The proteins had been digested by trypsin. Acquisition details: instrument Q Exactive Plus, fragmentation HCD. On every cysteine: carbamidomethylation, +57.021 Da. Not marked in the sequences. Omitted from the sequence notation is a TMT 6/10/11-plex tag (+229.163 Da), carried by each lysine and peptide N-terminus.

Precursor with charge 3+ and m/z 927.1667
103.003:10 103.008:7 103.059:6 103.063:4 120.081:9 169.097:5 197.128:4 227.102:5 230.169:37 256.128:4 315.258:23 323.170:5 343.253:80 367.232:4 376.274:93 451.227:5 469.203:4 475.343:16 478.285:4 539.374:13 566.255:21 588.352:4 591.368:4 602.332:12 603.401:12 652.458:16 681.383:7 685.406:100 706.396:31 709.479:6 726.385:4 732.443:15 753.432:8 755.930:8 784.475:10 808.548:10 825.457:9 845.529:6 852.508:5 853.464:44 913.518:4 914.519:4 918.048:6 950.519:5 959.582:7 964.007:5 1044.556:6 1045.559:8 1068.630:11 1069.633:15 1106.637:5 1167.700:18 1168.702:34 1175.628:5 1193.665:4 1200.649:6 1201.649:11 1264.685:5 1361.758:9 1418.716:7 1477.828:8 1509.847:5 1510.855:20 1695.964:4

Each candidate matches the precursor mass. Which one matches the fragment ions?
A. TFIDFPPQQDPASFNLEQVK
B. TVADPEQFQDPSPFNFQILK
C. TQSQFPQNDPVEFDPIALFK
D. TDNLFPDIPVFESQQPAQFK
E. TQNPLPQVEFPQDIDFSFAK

A, that is, TFIDFPPQQDPASFNLEQVK.

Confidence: high
Fragment assignments: y1 376.27, y2 475.34, y3 603.40, y4 732.44, y5 845.53, y7 1106.64, y8 1193.67, y10 1361.76, y10^2 681.38, y15^2 964.01, b2 478.29, b3 591.37, b4 706.40, b5 853.46, b6 950.52, b8 1175.63, b10 1418.72, int. PAS 256.13, int. PPQ 323.17, int. PPQQ 451.23, int. PQQD 469.20, int. PPQQD 566.26, Imm-F 120.08, whole tag 230.17
Probable co-eluting peptide: LPVIGVMEVPPDK (2+), giving b3 539.37, y3 588.35, b4 652.46, y4 685.41, b5 709.48, y5 784.48, b6 808.55, y6 913.52, y7 1044.56, b8 1068.63, b9 1167.70, y9 1200.65, y12 1509.85